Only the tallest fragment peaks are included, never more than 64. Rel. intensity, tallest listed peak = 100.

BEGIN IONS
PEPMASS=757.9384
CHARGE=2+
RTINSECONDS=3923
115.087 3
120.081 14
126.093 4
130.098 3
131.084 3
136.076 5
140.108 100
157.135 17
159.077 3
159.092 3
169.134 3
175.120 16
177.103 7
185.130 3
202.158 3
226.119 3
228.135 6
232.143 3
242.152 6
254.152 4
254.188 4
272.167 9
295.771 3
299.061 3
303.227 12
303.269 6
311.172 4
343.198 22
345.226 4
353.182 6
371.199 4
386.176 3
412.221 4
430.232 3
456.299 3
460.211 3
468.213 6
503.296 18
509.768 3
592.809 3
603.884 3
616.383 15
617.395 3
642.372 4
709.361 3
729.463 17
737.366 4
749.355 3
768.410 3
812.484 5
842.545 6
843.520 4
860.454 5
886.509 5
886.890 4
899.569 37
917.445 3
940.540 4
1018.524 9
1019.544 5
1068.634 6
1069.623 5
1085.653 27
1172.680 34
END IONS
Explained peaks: 175.120: y1 +R; 232.143: y2 +G; 345.226: y3 +L; 503.296: y5 +GT; 616.383: y6 +L; 729.463: y7 +I; 842.545: y8 +L; 899.569: y9 +G; 1085.653: y10 +W; 1172.680: y11 +S; 159.077: b2 +SA; 343.198: b3 +K[Propionyl]; 430.232: b4 +S; 1069.623: b10; 642.372: b12 2+ +TL; 1068.634: y10-NH3; 412.221: b4-H2O; 768.410: b7-H2O; 131.084: a2; 159.092: immonium W
Assignment: SAK[Propionyl]SWGLILGTLGR
Confidence in the match: fairly high
Theoretical neutral mass: 1513.8617 Da | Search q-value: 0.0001 | Measured neutral mass: 1513.862 Da | Order taken from the database: S1-A2

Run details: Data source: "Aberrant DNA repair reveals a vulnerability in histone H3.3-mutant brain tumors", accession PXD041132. Species of origin: Homo sapiens. The study asks how pediatric glioma histone H3.3 mutations (K27M, G34R, G34V) affect histone modifications alongside aberrant DNA repair. U2OS cells expressing SNAP-tagged wild-type or mutant H3.3 were extracted, and histone bands were profiled for post-translational modifications by label-free LC-MS/MS, with solvent blanks included. Sample details: strain: U2OS; material: cells (histone gel bands from total extract). Protein cleavage by trypsin. Instrument = Q Exactive HF; fragmentation = HCD.